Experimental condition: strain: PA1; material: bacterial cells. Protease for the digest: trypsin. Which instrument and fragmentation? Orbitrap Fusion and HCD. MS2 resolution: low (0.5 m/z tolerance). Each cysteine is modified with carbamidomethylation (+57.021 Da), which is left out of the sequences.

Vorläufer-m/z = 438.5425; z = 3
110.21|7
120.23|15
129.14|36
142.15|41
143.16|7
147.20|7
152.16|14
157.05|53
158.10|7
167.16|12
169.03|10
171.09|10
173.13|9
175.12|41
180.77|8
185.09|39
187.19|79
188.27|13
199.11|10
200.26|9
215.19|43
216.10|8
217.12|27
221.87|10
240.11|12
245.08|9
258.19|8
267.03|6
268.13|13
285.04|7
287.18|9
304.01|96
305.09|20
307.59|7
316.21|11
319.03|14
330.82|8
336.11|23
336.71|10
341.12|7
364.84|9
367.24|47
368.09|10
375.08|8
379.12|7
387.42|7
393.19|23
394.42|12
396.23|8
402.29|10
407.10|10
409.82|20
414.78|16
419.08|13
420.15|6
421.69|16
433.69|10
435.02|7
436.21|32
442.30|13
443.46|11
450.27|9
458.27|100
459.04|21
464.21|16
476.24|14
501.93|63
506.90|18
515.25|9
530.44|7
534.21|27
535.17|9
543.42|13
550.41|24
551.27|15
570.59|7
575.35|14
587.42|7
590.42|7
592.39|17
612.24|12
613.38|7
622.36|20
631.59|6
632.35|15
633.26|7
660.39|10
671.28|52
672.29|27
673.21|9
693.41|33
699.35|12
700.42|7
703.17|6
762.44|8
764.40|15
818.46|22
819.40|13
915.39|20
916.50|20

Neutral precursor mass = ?
1312.606 Da. Working: subtract the proton mass 1.00728 from the m/z, then multiply by 3.

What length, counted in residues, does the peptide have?
11 residues.

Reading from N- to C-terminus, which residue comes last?
Residue: arginine (R).

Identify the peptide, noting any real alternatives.
ITPSPFHDDER (prob. 0.99)

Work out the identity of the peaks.
imm. H at 110.21; imm. F at 120.23; y1 at 175.12; a2 at 187.19; b2 at 215.19; y2-17 at 287.18; y2 at 304.01; y5^2+ at 336.11; y9^3+ at 367.24; y6^2+ at 409.82; y3 at 419.08; y7^2+ at 458.27; y8^2+ at 501.93; y4 at 534.21; y4 isotope at 535.17; y9^2+ at 550.41; y5 at 671.28; y5 isotope at 672.29; b7-18 at 762.44; y7 at 915.39

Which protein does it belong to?
5-aminolevulinate synthase (hemA, A0A1P8QV92), residues 423 to 433; number of other genes with the same peptide: 1.

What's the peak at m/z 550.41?
m/z: 550.41 | Ion: y9^2+ | Description: the last 9 residues (PSPFHDDER), charge 2+

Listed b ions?
b2.

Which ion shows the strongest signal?
m/z 458.27 = y7^2+; the last 7 residues (PFHDDER), charge 2+.